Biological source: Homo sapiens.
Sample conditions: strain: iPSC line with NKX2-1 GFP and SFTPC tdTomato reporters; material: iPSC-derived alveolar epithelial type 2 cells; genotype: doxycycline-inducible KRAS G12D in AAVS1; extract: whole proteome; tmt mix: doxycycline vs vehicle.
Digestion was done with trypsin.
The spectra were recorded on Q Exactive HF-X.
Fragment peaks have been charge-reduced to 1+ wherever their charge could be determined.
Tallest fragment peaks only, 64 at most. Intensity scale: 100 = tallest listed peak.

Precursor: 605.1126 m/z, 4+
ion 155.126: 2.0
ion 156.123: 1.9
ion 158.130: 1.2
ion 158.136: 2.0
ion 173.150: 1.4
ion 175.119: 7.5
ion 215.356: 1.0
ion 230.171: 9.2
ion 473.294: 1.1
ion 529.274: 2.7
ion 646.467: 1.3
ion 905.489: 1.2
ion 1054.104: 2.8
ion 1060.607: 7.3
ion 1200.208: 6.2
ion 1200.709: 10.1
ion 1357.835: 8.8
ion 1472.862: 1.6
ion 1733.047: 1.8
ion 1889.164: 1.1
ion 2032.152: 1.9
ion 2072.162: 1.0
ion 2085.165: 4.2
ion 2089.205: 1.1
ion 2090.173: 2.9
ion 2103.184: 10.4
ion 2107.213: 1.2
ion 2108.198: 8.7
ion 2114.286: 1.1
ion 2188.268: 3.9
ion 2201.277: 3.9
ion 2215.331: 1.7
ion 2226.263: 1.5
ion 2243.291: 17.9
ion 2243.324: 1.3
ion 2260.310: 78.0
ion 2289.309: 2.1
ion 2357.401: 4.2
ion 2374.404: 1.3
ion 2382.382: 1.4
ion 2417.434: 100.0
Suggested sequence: [TMT6plex]-SK[TMT6plex]AAEDK[TMT6plex]NK[TMT6plex]PQER [90%]
Elemental formula: C93[13C]16H185N25[15N]4O31; Precursor error: +0.1 ppm; Cleavages seen: 5 of 12; Measured neutral mass: 2416.421 Da; Stretches of unproven order: S1-E5, K7-K9, P10-Q11
Fragment ions:
175.119 → y1
529.274 → y4
1357.835 → y7
1472.862 → y8
473.294 → b5(2+)
1060.607 → b6
1889.164 → b9
2114.286 → b11
2243.324 → b12
646.467 → a2
2215.331 → a12
2417.434 → p
230.171 → tag ion